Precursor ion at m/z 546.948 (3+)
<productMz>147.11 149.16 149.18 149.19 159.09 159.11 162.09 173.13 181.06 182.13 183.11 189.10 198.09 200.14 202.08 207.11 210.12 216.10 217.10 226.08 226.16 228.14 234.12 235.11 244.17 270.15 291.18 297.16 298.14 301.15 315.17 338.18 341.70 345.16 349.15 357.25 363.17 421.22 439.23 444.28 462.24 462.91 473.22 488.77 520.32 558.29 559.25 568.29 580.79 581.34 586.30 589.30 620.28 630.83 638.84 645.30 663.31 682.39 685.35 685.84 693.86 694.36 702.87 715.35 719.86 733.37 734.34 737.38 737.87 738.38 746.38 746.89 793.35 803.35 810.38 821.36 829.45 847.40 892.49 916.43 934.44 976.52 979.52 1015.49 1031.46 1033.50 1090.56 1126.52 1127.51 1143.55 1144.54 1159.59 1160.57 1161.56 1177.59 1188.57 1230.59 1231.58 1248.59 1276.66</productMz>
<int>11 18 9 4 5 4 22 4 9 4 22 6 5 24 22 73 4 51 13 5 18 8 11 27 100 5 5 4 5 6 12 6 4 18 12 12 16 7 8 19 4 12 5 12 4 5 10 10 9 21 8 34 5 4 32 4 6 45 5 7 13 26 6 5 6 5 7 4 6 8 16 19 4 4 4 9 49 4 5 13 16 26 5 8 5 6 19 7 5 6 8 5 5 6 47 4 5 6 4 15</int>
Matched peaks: 147.11 [y1]; 198.09 [internal SQ-H2O]; 200.14 [internal QV-CO]; 202.08 [internal SN]; 207.11 [a2]; 216.10 [internal SQ]; 217.10 [b2-H2O]; 226.16 [y2-H2O]; 228.14 [internal QV]; 235.11 [b2]; 244.17 [y2]; 291.18 [y5^2]; 297.16 [internal SQV-H2O]; 301.15 [internal VSN]; 315.17 [internal SQV]; 338.18 [internal HSL]; 341.70 [y6^2]; 345.16 [b3-H2O]; 349.15 [internal SNF]; 357.25 [y3]; 363.17 [b3]; 439.23 [internal THSL]; 444.28 [y4]; 462.24 [b4]; 473.22 [internal FTHS]; 488.77 [y8^2]; 580.79 [y10-NH3^2]; 581.34 [y5]; 589.30 [y10^2]; 638.84 [y11^2]; 645.30 [b6-H2O]; 663.31 [b6]; 682.39 [y6]; 693.86 [y12-H2O^2]; 694.36 [y12-NH3^2]; 702.87 [y12^2]; 737.38 [y13-H2O^2]; 746.38 [y13^2]; 746.89 [y13^2 M+1]; 793.35 [b7-NH3]; 810.38 [b7]; 829.45 [y7]; 976.52 [y8]; 1090.56 [y9]; 1159.59 [y10-H2O]; 1160.57 [y10-NH3]; 1177.59 [y10]; 1276.66 [y11]
Proposed peptide: FSQVSNFFTHSLPK (0.99)
Elemental formula: C77H111N19O21
Monoisotopic mass: 1637.8202 Da
Explained intensity: 71%
Bonds covered: 13 of 13
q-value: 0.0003
From protein: Histidine-rich glycoprotein (EGK_11809, G7MJ28)
Protein's organism: Macaca mulatta
Termini: one end was not made by the enzyme
Residues whose order the peaks leave open: none

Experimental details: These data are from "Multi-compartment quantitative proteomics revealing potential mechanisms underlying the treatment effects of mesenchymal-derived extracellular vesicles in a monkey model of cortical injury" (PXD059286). Sample source (organism): Macaca mulatta. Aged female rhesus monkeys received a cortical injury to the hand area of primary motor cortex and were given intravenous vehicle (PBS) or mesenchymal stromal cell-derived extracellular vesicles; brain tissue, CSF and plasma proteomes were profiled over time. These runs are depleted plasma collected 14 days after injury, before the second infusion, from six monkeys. Sample conditions: material: depleted plasma; health: cortical injury of primary motor cortex; time: 14 days after injury (before second infusion). Proteins were subjected to digestion with trypsin. The measurements used Orbitrap Fusion Lumos as the mass spectrometer and HCD for fragmentation.